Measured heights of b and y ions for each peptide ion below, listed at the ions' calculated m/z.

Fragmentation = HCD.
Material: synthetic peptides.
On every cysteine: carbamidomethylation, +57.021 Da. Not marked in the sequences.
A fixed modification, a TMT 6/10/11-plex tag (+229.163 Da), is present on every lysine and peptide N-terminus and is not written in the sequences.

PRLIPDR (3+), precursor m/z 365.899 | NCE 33
175.119 100 y1
194.103 13 y3^2+
242.166 48 b2^2+
290.146 5 y2
298.708 15 b3^2+
355.250 35 b4^2+
387.199 93 y3
403.776 6 b5^2+
461.290 72 b6^2+
500.283 18 y4
596.408 2 b3
613.367 12 y5
709.492 3 b4

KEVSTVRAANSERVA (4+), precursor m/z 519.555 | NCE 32
189.123 11 y2
294.218 30 b1^2+
345.224 43 y3
358.739 83 b2^2+
408.273 39 b3^2+
420.268 63 b7^3+
451.789 37 b4^2+
474.267 17 y4
505.640 50 b10^3+
534.651 37 b11^3+
551.847 39 b6^2+
561.299 35 y5
577.665 100 b12^3+
630.836 52 y12^2+
675.342 57 y6
680.371 44 y13^2+
744.892 33 y14^2+
746.379 33 y7
817.416 33 y8

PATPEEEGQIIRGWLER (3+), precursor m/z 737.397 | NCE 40
175.119 100 y1
304.162 9 y2
398.260 41 b2
417.246 6 y3
499.308 80 b3
603.325 5 y4
614.352 27 y10^2+
660.346 36 y5
678.873 13 y11^2+
725.403 36 b5
743.394 12 y12^2+
804.433 4 b13^2+
854.446 21 b6
856.442 20 y14^2+
906.966 6 y15^2+
942.484 5 y16^2+
1018.536 9 b16^2+
1040.510 7 b8

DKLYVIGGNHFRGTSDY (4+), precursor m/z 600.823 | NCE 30
182.081 55 y1
297.108 14 y2
345.197 5 b1
351.731 4 b2^2+
408.273 11 b3^2+
489.805 29 b4^2+
491.723 21 y8^2+
519.305 15 b10^3+
539.339 50 b5^2+
548.744 4 y9^2+
568.328 5 b11^3+
577.255 3 y10^2+
595.881 25 b6^2+
605.765 6 y11^2+
620.361 8 b12^3+
624.392 11 b7^2+
639.368 2 b13^3+
652.903 21 b8^2+
662.307 2 y12^2+
673.051 9 b14^3+
686.032 1 y16^3+
698.310 9 y6
702.062 12 b15^3+
709.924 43 b9^2+
740.404 100 b16^3+
778.453 2 b10^2+
845.379 19 y7
982.438 4 y8
1210.524 3 y11